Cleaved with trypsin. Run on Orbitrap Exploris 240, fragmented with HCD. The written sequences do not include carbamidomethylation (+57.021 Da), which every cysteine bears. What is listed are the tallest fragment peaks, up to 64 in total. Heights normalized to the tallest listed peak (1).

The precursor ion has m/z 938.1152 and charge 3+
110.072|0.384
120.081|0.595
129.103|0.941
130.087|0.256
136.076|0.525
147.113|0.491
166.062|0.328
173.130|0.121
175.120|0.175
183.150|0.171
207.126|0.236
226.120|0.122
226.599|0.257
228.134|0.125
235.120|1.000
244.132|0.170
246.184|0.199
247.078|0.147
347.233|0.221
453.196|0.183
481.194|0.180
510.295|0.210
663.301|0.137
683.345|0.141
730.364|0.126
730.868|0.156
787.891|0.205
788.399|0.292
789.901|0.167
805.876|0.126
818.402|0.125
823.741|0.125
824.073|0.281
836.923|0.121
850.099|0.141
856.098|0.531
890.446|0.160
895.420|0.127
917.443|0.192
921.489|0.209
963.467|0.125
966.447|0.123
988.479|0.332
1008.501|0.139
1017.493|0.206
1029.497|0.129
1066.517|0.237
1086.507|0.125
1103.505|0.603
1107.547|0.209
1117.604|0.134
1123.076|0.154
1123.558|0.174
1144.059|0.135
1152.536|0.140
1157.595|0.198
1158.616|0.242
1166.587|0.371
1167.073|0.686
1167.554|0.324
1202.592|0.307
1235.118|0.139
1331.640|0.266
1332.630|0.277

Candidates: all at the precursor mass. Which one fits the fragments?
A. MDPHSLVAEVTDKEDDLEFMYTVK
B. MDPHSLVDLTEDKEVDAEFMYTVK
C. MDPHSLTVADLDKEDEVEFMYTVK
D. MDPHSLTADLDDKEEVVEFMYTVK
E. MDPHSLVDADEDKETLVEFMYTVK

Option B: MDPHSLVDLTEDKEVDAEFMYTVK. Count the b and y ions that match: 12 for A, 19 for B, 13 for C, 12 for D and 13 for E.

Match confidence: 0.99
Identified fragments: 110.072: Imm-H; 120.081: Imm-F; 129.103: y1-H2O+; 130.087: y1-NH3+; 136.076: Imm-Y; 147.113: y1+; 207.126: PH-CO internal; 235.120: PH internal; 244.132: DK internal; 246.184: y2+; 247.078: b2+; 347.233: y3+; 453.196: a4+; 481.194: b4+; 510.295: y4+; 663.301: b6-H2O+; 730.364: y12++; 730.868: y12++ iso1; 787.891: y13++; 788.399: y6+; 805.876: b14++; 823.741: y21+++; 824.073: y21+++ iso1; 856.098: y22+++; 895.420: b8+; 917.443: y7+; 988.479: y8+; 1008.501: b9+; 1066.517: y18++; 1086.507: b19++; 1103.505: y9+; 1123.076: y19++; 1157.595: y20-H2O++; 1166.587: y20++; 1202.592: y10+; 1235.118: y21++; 1331.640: y11+; 1332.630: y23-NH3++